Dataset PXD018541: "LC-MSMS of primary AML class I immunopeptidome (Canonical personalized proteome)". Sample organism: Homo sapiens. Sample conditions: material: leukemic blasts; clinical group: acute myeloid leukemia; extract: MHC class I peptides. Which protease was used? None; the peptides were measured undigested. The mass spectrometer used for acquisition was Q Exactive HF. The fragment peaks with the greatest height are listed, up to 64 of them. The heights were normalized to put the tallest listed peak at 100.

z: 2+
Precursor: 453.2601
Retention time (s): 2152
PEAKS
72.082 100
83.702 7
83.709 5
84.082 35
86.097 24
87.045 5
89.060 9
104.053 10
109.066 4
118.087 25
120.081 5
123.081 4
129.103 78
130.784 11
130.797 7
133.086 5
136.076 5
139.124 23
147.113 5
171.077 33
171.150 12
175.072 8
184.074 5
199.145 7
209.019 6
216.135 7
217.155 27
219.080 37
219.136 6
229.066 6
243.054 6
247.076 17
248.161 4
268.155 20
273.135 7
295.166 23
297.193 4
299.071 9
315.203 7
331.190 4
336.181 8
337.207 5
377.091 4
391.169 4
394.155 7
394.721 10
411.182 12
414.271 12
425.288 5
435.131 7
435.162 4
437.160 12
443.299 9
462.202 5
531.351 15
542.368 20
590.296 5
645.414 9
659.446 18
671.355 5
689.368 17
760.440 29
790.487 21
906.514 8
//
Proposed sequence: DMKSKVVV
Confidence in the match: near certain
Mods: none
Formula: C39H72N10O12S
Intensity explained: 46%
Cleavages seen: 7 of 7
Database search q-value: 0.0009
Protein: Nucleosome assembly protein 1-like 4 (NAP1L4, Q99733)
Location: 136-143
Organism: Homo sapiens
Measured neutral mass: 904.506 Da
Peak annotations: {"118.087": "y1", "217.155": "y2", "531.351": "y5", "659.446": "y6", "790.487": "y7", "247.076": "b2", "462.202": "b4", "590.296": "b5", "689.368": "b6", "394.721": "b7(2+)", "199.145": "y2-H2O", "229.066": "b2-H2O", "671.355": "b6-H2O", "336.181": "b6-H2O(2+)", "219.080": "a2", "297.193": "internal-SKV-H2O", "315.203": "internal-SKV", "414.271": "internal-SKVV", "443.299": "internal-KSKV", "72.082": "V immonium", "84.082": "K-NH3 immonium", "104.053": "M immonium"}